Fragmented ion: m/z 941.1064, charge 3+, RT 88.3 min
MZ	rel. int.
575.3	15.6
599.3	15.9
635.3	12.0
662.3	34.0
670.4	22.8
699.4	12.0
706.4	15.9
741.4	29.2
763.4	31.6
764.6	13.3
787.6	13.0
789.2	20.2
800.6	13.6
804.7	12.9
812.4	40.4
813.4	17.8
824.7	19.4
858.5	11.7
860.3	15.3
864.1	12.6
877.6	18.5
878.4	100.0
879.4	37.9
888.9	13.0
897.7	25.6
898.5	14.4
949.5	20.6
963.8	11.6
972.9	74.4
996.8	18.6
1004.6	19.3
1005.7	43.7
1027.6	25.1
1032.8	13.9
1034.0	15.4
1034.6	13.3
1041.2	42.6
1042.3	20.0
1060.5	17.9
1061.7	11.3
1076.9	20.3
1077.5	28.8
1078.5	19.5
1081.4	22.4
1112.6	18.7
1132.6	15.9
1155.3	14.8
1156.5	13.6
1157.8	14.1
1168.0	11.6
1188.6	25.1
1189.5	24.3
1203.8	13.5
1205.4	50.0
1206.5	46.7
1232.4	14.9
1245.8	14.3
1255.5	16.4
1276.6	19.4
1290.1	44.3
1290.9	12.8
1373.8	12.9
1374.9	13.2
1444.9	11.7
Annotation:
y5: 575.3
y6 +S: 662.3
y7 +T: 763.4
y8 +N[+0.9840]: 878.4
y9 +A: 949.5
y10 +Q: 1077.5
y12 +AQ: 1276.6
y15++ +QAT: 789.2
y16++ +A: 824.7
y19++ +QSF: 1005.7
y20++ +A: 1041.2
y21++ +A: 1076.9
b5: 599.3
b6 +A: 670.4
b7 +A: 741.4
b8 +A: 812.4
b10 +QS: 1027.6
b12 +FA: 1245.8
b14 +QA: 1444.9
b19++: 972.9
b24++: 1232.4
b25++ +D: 1290.1
b17-H2O++: 864.1
b23++ or y11-NH3: 1188.6
y7 isotope: 764.6
b8 isotope: 813.4
y8 isotope: 879.4
y10 isotope: 1078.5
ID: LDQIEAAAQSFAQATAQQAN[+0.9840]TSESDPK
Confidence: 0.95
Formula: C117H185N33O48
Calculated mass: 2820.3050 Da

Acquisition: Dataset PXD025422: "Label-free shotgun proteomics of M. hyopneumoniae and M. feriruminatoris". The study covers Mesomycoplasma hyopneumoniae 232 and Mycoplasma feriruminatoris. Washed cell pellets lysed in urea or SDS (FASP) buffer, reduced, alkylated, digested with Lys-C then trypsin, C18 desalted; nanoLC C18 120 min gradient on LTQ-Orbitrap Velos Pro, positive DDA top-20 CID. Conditions of this sample: strain: 232; material: cells; medium: Hayflick medium without glucose with 0.5% sodium pyruvate; time: 48 h growth. The peptides come from proteins digested with trypsin. Precursors were fragmented using CID; instrument: LTQ Orbitrap Velos. Fragment masses are of low resolution, good to about 0.5 m/z.